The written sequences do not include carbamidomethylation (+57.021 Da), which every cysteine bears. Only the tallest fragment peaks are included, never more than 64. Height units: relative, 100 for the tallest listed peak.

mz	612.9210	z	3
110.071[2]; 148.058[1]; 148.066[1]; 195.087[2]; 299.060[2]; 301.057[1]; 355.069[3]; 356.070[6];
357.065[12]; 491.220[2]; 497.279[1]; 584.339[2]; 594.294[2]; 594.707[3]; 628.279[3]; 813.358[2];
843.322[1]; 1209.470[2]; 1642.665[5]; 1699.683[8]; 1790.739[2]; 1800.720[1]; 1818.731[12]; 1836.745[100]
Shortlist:
  DQDVCDKCPDATEQR (60%)
  something else (40%)
Explained peaks: b7-H2O at 843.322; precursor at 1836.745

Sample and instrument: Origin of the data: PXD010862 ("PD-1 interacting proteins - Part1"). The sample is from Mus musculus. The sample: material: CD4+ effector T cells; extract: Strep-Tactin affinity purification of PD-1 complexes. Digestion was done with trypsin. The experiment used Orbitrap Fusion Lumos as its mass spectrometer. Multiply charged fragments may be listed at their singly charged m/z, since the data were charge-deconvoluted.